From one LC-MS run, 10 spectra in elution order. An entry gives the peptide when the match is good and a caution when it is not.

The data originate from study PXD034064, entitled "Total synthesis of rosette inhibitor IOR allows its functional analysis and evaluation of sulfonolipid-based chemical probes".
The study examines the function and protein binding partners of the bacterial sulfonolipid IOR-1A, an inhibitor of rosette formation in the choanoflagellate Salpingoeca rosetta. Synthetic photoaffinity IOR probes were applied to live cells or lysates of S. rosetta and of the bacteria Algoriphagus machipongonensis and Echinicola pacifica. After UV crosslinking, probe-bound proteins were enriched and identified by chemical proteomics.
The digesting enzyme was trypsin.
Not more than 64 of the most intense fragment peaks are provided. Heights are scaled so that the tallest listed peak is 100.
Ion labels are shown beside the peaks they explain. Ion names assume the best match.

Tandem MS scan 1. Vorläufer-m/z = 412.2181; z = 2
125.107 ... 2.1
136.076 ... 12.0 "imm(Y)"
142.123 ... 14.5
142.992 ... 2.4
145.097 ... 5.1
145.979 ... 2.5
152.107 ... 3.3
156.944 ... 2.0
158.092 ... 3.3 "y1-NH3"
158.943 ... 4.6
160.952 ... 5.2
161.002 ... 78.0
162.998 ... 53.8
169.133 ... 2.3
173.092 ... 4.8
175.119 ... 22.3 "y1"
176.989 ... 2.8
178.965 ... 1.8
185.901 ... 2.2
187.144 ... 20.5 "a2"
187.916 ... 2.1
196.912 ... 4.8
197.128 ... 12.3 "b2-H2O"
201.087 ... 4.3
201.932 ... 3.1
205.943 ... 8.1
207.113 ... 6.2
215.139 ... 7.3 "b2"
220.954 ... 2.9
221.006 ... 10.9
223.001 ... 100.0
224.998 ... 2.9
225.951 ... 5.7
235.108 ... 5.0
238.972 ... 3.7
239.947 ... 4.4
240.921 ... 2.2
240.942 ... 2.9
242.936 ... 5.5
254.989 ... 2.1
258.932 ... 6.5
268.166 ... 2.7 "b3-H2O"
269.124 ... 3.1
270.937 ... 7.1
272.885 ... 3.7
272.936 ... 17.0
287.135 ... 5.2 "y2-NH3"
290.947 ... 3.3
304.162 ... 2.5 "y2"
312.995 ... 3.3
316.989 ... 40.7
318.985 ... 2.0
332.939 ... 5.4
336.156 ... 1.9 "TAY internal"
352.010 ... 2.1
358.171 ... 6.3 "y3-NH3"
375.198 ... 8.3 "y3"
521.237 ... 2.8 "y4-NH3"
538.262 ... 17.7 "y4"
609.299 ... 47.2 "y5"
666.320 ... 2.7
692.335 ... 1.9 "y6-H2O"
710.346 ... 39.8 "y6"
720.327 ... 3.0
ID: ITAYAER
Match confidence: 0.98
Elemental formula: C36H58N10O12 | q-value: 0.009 | Species: Echinicola pacifica

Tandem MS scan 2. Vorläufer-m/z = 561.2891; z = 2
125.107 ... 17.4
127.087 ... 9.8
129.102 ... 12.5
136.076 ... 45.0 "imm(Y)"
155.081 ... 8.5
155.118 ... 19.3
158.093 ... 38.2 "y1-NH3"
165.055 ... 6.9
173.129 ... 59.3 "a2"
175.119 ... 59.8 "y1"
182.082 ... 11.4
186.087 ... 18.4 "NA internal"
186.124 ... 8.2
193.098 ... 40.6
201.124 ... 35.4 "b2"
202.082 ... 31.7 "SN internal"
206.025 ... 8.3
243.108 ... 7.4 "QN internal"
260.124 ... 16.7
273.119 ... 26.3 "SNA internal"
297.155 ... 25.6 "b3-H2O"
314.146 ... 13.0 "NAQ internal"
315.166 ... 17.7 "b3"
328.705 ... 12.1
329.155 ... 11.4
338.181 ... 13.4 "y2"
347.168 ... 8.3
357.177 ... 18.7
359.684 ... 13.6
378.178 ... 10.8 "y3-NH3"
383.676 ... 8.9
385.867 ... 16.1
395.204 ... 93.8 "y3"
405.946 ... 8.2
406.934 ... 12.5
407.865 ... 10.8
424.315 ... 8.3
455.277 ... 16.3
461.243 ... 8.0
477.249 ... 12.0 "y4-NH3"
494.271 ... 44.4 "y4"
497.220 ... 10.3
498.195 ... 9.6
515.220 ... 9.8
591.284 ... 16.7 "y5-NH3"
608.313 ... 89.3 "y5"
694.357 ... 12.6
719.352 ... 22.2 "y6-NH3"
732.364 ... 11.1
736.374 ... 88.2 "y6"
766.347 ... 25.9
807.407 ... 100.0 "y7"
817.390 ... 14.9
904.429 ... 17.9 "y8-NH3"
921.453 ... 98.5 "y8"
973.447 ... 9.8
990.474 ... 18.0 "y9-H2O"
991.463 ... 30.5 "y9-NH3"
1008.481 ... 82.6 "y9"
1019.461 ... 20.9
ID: LSNAQNVGYR
Match confidence: 0.99
Elemental formula: C47H76N16O16 | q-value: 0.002 | Species: Echinicola pacifica

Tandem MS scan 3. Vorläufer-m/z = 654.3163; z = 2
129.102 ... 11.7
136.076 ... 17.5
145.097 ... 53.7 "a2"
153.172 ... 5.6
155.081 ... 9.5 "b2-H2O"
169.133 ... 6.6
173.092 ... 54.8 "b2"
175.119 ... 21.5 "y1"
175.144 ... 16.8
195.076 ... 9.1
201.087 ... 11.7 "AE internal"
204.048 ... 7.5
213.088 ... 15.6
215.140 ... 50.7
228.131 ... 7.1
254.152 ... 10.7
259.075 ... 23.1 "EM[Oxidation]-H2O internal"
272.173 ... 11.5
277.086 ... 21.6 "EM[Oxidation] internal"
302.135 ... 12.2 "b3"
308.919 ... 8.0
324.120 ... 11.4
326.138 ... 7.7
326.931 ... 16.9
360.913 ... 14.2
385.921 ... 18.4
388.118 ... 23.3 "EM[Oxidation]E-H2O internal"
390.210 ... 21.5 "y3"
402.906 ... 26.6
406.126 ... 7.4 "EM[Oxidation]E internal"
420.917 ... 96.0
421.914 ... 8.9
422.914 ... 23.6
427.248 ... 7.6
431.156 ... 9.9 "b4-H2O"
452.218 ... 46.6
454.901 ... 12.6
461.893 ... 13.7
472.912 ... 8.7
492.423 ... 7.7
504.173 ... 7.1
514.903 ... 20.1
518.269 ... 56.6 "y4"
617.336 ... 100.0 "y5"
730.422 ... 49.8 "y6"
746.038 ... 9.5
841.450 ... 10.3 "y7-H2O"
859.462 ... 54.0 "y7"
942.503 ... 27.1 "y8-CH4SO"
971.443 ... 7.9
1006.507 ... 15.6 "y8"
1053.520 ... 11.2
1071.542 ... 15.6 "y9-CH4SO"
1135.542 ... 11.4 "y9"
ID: TAEM[Oxidation]EIVQTNR
Match confidence: 0.99
Elemental formula: C52H90N16O21S | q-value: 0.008 | Species: Echinicola pacifica

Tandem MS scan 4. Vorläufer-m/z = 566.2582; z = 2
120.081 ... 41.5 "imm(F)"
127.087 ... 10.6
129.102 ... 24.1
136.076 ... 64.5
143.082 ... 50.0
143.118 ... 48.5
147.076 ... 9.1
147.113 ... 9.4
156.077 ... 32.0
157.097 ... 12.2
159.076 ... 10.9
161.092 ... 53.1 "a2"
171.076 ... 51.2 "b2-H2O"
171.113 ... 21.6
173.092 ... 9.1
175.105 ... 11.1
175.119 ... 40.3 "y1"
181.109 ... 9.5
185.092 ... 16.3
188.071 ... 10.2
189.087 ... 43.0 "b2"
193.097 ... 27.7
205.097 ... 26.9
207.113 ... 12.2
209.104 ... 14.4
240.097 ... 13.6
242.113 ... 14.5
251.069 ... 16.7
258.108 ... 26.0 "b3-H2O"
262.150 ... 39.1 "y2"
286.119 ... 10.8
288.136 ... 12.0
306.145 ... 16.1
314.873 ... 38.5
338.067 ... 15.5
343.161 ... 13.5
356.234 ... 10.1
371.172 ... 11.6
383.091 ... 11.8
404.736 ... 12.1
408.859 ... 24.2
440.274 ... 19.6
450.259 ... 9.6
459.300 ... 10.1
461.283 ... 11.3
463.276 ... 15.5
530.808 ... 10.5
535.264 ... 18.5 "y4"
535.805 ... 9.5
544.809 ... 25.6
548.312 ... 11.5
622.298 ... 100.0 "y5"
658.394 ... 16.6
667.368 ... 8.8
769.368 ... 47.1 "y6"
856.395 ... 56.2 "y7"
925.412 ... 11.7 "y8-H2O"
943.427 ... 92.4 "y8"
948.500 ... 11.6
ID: STSSFSC[Carbamidomethyl]LSR
Match confidence: 0.98
Elemental formula: C45H74N14O18S | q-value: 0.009 | Species: Homo sapiens

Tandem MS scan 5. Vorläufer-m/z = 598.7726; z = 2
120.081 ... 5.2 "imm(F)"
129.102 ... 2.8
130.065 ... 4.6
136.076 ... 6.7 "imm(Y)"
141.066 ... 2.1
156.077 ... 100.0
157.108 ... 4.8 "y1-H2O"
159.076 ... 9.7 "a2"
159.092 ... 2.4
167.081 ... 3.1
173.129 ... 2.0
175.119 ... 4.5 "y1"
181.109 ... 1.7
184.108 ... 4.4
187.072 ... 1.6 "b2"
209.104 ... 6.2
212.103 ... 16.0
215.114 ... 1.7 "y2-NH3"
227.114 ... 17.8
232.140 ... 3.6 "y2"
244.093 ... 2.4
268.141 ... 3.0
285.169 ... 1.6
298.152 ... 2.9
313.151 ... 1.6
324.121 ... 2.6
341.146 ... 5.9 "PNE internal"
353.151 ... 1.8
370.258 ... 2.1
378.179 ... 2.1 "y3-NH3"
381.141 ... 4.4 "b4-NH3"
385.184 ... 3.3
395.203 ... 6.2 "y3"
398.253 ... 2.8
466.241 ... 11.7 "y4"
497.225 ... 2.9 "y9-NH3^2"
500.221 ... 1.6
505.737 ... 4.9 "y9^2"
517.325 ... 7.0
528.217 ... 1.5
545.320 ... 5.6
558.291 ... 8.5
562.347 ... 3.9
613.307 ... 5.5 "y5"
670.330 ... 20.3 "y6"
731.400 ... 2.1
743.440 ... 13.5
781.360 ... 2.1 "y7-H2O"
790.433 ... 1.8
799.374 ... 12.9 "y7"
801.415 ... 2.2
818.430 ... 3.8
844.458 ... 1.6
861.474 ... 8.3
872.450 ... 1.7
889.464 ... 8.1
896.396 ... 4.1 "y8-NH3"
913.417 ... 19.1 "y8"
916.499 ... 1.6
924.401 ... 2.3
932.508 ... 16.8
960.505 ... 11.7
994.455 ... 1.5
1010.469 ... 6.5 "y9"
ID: DAPNEGFAYGR
Match confidence: 0.99
Elemental formula: C52H73N15O18 | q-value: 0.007 | Species: Echinicola pacifica

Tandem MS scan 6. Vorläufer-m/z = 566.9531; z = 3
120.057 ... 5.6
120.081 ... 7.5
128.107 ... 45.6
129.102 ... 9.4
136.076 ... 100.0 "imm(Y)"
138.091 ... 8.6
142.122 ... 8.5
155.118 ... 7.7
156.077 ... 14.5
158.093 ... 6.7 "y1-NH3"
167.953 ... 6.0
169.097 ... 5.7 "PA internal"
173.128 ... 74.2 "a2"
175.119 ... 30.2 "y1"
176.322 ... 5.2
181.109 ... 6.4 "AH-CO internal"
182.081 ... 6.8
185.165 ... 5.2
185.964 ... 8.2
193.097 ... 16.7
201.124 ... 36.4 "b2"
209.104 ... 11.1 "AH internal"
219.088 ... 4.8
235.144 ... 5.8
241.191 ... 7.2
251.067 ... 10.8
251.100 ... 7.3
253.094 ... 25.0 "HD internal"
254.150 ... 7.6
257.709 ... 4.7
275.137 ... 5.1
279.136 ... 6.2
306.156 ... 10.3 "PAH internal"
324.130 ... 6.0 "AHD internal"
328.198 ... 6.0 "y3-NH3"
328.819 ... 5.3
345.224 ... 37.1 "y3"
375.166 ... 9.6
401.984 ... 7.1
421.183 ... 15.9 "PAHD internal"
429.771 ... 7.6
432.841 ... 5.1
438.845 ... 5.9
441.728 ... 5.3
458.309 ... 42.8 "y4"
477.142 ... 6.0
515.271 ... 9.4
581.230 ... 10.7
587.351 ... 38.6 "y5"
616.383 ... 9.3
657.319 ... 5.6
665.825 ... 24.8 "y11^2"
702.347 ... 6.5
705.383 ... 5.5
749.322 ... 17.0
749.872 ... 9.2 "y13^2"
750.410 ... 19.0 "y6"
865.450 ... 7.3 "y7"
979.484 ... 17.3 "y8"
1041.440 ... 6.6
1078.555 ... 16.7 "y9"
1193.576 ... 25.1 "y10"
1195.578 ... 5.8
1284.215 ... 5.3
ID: VTPAHDVNDYEIGIR
Match confidence: 0.99
Elemental formula: C74H115N21O25 | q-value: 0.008 | Species: Echinicola pacifica

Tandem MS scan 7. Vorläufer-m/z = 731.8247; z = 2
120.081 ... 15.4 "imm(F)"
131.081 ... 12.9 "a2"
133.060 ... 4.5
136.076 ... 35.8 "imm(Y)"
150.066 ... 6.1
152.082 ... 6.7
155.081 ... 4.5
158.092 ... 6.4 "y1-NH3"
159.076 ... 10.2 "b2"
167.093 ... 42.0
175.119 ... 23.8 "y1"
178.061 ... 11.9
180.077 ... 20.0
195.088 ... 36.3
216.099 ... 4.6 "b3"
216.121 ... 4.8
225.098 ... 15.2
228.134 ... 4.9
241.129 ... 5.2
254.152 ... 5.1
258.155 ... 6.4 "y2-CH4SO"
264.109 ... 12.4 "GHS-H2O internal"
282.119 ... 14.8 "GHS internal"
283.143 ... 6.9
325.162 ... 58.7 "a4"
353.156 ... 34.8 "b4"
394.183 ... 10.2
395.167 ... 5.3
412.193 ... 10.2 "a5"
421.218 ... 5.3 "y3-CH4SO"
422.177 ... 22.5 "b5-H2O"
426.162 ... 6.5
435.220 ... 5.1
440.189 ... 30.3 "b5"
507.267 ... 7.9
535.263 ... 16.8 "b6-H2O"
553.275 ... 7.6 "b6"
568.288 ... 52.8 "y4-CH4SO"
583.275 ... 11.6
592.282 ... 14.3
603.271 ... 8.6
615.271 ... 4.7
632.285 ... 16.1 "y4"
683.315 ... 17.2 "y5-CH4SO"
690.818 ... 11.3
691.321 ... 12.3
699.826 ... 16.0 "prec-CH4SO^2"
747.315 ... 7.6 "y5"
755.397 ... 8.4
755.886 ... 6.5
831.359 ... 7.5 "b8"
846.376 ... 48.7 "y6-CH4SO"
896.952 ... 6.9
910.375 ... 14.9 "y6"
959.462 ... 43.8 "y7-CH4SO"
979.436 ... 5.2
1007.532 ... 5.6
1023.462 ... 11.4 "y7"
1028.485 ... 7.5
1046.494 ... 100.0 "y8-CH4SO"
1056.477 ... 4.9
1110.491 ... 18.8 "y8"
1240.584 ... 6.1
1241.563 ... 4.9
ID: SAGHSIYDFYM[Oxidation]R
Match confidence: 0.99
Elemental formula: C65H91N17O20S | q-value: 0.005 | Species: Echinicola pacifica

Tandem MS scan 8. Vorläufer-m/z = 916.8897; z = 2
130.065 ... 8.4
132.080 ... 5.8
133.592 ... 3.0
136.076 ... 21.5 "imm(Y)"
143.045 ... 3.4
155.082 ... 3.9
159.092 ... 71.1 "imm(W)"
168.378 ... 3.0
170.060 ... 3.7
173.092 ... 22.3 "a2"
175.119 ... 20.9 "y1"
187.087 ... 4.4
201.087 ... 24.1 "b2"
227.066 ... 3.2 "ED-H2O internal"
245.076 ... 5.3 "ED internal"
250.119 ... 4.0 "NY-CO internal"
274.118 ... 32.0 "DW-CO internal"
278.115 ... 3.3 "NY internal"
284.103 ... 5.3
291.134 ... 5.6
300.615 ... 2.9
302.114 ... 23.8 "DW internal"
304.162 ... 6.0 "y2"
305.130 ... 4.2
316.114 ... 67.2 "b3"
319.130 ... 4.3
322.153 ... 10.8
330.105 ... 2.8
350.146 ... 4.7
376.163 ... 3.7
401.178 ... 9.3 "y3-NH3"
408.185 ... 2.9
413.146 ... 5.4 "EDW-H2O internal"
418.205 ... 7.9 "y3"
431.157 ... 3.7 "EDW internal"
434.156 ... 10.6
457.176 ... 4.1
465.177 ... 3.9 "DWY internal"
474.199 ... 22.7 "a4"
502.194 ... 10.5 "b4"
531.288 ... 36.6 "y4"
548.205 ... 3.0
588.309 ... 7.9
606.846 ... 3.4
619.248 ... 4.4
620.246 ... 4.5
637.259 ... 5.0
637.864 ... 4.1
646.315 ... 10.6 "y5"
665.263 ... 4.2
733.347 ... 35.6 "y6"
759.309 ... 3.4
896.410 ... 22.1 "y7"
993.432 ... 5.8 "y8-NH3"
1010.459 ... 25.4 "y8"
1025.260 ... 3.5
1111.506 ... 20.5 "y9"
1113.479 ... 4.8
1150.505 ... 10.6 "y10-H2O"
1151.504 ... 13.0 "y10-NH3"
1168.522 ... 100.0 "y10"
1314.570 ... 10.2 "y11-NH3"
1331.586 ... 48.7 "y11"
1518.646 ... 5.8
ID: AEDWYGTNYSDLNER
Match confidence: 0.99
Elemental formula: C79H109N21O30 | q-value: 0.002 | Species: Echinicola pacifica

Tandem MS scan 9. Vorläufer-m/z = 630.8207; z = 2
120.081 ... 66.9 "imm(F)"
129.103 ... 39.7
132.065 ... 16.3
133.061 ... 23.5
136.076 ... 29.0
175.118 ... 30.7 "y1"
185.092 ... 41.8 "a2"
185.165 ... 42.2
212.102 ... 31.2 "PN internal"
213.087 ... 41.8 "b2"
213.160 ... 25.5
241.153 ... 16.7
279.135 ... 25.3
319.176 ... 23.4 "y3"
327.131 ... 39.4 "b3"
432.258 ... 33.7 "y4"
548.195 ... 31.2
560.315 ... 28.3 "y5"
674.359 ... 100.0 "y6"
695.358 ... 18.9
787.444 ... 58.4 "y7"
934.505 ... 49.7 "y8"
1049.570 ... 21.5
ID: DPNFINQLSGR
Match confidence: 0.99
Elemental formula: C54H85N17O18 | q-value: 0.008 | Species: Echinicola pacifica

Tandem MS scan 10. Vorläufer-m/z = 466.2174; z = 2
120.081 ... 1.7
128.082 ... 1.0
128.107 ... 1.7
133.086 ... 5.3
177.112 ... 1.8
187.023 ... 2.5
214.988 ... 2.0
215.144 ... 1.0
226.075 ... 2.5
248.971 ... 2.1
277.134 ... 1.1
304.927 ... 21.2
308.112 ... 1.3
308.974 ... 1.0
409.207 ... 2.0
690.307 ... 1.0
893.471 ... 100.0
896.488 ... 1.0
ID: no peptide assigned